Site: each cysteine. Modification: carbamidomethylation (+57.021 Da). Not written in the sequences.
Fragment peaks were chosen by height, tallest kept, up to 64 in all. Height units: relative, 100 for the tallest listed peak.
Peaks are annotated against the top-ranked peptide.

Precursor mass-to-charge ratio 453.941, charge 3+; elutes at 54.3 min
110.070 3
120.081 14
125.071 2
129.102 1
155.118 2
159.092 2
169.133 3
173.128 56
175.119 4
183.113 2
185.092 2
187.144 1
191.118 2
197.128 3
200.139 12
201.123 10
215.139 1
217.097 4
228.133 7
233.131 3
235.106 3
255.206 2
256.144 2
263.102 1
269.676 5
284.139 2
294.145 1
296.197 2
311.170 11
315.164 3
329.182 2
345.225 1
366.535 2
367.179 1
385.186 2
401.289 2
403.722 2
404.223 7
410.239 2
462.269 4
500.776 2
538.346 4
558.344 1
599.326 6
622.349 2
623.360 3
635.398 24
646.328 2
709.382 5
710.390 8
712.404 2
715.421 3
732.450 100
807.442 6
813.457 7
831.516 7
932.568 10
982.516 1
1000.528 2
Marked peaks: y1 +R (175.119); y3 +IL (401.289); y4 +H (538.346); y4++ (269.676); y5 +P (635.398); y6 +P (732.450); y7 +V (831.516); y8 +T (932.568); b2 +SL (201.123); b3 +N (315.164); y6-NH3 (715.421); b2-H2O (183.113); b4-H2O (410.239); a2 (173.128); int. VP-CO (169.133); int. LT-CO (187.144); int. VP (197.128); int. LN-CO (200.139); int. LT (215.139); int. LN (228.133); int. NLT-H2O (311.170); int. NLT (329.182); immonium H (110.070)
Top hit: SLNLTVPPHILR (confident, 99%)
Modifications: none; Molecular formula: C62H106N18O16; Share of listed intensity explained: 72%; Backbone bonds with an ion: 9 of 11; Source protein: Ribosome assembly protein 1 (SMACR_00094, A0A8S8ZSA5); Neutral mass: 1358.801 Da; Order not shown by the fragments: S1-L2

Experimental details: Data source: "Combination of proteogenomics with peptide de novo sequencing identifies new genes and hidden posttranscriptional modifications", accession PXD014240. The analysed material came from Sordaria macrospora. Digestion of the proteins employed trypsin.